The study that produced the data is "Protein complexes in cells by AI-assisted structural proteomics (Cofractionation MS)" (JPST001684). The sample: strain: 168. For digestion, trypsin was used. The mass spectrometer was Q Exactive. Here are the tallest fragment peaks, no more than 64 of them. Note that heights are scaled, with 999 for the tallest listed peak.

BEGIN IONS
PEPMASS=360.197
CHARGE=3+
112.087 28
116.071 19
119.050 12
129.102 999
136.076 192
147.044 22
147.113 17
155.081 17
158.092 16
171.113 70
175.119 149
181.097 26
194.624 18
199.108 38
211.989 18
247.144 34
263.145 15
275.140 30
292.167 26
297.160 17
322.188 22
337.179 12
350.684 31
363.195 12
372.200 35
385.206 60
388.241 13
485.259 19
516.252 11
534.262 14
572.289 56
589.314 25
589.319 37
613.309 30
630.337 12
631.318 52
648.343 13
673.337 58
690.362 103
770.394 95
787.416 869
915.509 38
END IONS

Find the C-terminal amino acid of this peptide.
Arginine (R)

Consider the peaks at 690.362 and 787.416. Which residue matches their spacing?
The separation is 97.054, consistent with proline (P) at residue mass 97.053.

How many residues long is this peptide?
Residues: 9.

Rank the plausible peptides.
YKPTSNGRR (almost certain)

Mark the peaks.
imm R-NH3: 112.09
imm Y: 136.08
y1-NH3+: 158.09
internal PT-CO: 171.11
y1+: 175.12
internal PT-H2O: 181.10
y3++: 194.62
internal PT: 199.11
y7+++: 263.15
b2-NH3+: 275.14
b2+: 292.17
y7-H2O++: 385.21
y3+: 388.24
y4-NH3+: 485.26
y5-NH3+: 572.29
y5+: 589.32
internal PTSNGR: 613.31
b6-H2O+: 673.34
y6+: 690.36
y7-NH3+: 770.39
y7+: 787.42
y8+: 915.51